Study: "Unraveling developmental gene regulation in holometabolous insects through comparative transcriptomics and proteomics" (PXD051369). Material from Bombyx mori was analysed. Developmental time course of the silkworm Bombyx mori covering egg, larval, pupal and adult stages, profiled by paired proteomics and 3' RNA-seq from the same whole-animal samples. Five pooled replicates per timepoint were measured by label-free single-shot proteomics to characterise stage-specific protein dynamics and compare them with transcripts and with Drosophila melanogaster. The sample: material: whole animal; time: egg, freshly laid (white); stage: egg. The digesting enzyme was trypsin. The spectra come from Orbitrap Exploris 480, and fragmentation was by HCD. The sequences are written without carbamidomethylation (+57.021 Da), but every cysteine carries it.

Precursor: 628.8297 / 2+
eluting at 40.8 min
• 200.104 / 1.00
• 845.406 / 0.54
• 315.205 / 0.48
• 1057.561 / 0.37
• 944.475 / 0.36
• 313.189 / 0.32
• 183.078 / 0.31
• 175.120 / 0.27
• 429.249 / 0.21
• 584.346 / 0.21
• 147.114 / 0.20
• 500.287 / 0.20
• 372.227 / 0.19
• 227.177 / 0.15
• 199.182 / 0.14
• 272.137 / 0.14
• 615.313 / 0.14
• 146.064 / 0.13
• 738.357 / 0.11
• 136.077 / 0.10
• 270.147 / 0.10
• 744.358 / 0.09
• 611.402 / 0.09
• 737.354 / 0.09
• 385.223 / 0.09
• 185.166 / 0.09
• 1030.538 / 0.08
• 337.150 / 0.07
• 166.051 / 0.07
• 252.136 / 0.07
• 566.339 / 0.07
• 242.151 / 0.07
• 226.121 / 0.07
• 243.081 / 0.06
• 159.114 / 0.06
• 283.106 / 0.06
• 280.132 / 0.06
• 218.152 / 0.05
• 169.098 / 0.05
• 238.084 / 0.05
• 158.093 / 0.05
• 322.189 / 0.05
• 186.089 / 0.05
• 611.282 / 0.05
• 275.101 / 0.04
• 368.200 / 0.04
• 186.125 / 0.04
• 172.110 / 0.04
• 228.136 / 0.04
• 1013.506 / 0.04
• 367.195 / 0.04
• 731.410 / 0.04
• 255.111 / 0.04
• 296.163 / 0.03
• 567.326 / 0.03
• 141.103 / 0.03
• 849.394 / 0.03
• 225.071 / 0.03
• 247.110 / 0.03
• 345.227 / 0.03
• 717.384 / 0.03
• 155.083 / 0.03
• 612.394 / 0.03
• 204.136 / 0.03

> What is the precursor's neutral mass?
It is 1255.645 Da, since (m/z − 1.00728) × 2 gives that value.

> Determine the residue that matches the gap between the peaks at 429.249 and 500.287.
Gap: 71.038 | Match: alanine (A) | Residue mass: 71.037

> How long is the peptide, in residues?
12 amino acid residues.

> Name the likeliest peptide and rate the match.
AQLVTEDAGPQK
Confidence: 99%

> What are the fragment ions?
147.11 (y1), 155.08 (GP internal), 172.11 (a2), 183.08 (b2-NH3), 200.10 (b2), 226.12 (PQ internal), 242.15 (QL internal), 296.16 (b3-NH3), 313.19 (b3), 372.23 (y3), 429.25 (y4), 500.29 (y5), 615.31 (y6), 744.36 (y7), 845.41 (y8), 944.48 (y9), 1057.56 (y10)

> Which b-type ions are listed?
b2 and b3.

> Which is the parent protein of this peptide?
histidine--tRNA ligase (A0A8R2M283), residues 132 to 143; the same sequence is also encoded elsewhere (other genes: 2).

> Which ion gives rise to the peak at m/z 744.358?
That peak, m/z 744.358, is y7: the last 7 residues (EDAGPQK), charge 1+.